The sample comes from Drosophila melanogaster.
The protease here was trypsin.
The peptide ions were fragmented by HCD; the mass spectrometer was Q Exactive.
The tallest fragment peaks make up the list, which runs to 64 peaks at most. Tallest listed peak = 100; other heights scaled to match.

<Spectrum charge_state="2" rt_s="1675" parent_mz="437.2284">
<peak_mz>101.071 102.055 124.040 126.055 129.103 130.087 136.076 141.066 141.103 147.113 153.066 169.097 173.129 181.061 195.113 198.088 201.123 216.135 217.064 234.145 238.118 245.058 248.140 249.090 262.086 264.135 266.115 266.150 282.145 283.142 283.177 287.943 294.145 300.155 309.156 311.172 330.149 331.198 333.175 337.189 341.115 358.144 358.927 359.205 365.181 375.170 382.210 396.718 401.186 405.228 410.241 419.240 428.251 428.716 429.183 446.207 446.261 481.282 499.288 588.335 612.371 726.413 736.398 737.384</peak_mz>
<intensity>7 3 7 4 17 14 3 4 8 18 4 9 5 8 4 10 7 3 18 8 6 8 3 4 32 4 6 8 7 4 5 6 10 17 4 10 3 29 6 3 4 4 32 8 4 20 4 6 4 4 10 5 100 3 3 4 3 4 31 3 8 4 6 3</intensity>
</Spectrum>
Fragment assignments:
mz,ion
147.11,y1
234.15,y2
331.20,y3
428.25,y4
499.29,y5
612.37,y6
726.41,y7
262.09,b2
375.17,b3
446.21,b4
129.10,y1-H2O
130.09,y1-NH3
216.14,y2-H2O
410.24,y4-H2O
481.28,y5-H2O
198.09,b2-CH4SO
245.06,b2-NH3
311.17,b3-CH4SO
358.14,b3-NH3
382.21,b4-CH4SO
429.18,b4-NH3
405.23,precursor-CH4SO^2+
428.72,precursor-NH3^2+
141.10,int. AP-CO
169.10,int. AP
195.11,int. PP
264.14,int. PPS-H2O
266.15,int. APP
282.15,int. PPS
Match: M[+15.9949]NLAPPSK
Certainty: 99%
Mods: oxidation on M1 | Calculated monoisotopic mass: 872.4426 Da | Mass error: -0.4 ppm | Matched intensity: 63% | Source protein: IP09819p (Dmel\CG15602, Q4QQ70) | Residues: 81-88